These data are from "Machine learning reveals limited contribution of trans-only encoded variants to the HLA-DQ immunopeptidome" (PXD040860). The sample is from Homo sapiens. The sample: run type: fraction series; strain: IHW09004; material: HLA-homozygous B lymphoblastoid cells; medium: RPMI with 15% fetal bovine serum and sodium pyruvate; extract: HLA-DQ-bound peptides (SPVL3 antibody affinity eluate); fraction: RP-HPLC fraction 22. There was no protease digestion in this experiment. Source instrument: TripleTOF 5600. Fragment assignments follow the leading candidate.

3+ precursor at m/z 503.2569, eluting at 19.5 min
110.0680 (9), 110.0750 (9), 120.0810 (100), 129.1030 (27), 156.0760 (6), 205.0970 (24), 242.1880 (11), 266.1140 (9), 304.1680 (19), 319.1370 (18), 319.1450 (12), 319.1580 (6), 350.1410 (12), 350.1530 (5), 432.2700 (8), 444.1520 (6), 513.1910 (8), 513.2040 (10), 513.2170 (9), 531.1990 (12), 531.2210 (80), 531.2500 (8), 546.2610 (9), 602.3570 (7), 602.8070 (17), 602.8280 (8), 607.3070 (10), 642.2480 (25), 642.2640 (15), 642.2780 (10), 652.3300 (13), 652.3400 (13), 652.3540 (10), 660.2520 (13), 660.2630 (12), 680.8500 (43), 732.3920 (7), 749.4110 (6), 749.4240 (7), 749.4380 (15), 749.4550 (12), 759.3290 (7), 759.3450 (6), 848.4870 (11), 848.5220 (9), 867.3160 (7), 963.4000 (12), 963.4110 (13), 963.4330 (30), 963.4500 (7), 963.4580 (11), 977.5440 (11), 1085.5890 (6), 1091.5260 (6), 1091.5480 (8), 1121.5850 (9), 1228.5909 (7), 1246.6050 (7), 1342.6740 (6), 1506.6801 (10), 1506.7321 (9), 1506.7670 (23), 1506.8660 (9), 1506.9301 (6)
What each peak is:
120.08,imm(F)
205.10,b2
242.19,int. IK
266.11,y4++
304.17,b3
319.14,y2
513.20,y4-H2O
531.22,y4
546.26,y9++
602.36,b6
602.81,y10++
642.25,y5-H2O
652.34,y11++
660.26,y5
680.85,y12++
749.44,b7
759.33,y6
848.49,b8
963.41,y8
977.54,b9
1091.53,y9
1342.67,y12-H2O
Match: FGVIKGFVEPDHY - 99%
Chemical formula: C73H102N16O19
Mass error: -1.2 ppm
Intensity explained: 52%
Backbone bonds with an ion: 10 of 12
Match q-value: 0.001
From protein: Transferrin receptor protein 1 (TFRC, P02786)
Residues: 390-402
Taxon: Homo sapiens
Neutral mass: 1506.749 Da